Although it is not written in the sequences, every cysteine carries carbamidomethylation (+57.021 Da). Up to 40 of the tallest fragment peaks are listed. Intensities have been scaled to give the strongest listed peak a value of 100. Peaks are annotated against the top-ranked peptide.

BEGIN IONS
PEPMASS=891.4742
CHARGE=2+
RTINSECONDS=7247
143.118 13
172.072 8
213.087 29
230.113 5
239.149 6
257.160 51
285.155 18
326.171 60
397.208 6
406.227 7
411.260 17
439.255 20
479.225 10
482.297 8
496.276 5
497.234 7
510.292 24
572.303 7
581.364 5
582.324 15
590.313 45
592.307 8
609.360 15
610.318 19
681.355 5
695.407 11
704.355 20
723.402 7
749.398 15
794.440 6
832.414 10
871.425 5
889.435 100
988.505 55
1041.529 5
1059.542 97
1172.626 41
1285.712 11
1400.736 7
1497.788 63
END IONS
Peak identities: 406.227 [y4] | 590.313 [y6 +PS] | 704.355 [y7 +N] | 832.414 [y8 +Q] | 889.435 [y9 +G] | 988.505 [y10 +V] | 1059.542 [y11 +A] | 1172.626 [y12 +I] | 1285.712 [y13 +L] | 1400.736 [y14 +D] | 1497.788 [y15 +P] | 749.398 [y15 2+] | 172.072 [b3 +GGG] | 285.155 [b4 +I] | 497.234 [b6 +PD] | 610.318 [b7 +L] | 723.402 [b8 +I] | 794.440 [b9 +A] | 572.303 [y6-H2O] | 871.425 [y9-H2O] | 1041.529 [y11-H2O] | 479.225 [b6-H2O] | 592.307 [b7-H2O] | 257.160 [a4] | 582.324 [a7] | 695.407 [a8] | 213.087 [PD internal] | 326.171 [IPD internal] | 439.255 [IPDL internal] | 510.292 [PDLIA internal] | 609.360 [PDLIAV internal]
Proposed peptide: GGGIPDLIAVGQNPSGTTK (99%)
Mods: none | Elemental formula: C76H128N22O27 | Precursor mass error: +1.1 ppm | Share of listed intensity explained: 92% | Cleavages seen: 12 of 18

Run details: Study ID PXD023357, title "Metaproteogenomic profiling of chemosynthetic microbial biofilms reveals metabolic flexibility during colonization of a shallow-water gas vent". Sample conditions: organism: microbial mat metagenome (Epsilon- and Gammaproteobacteria); material: filamentous microbial biofilm; setting: shallow-water marine gas vent, about 3 m depth; extract: total protein, Laemmli buffer and urea, in-gel trypsin digest; method: label-free nanoLC-MS/MS, C18, Q Exactive HF, data-dependent acquisition. The protease used was trypsin.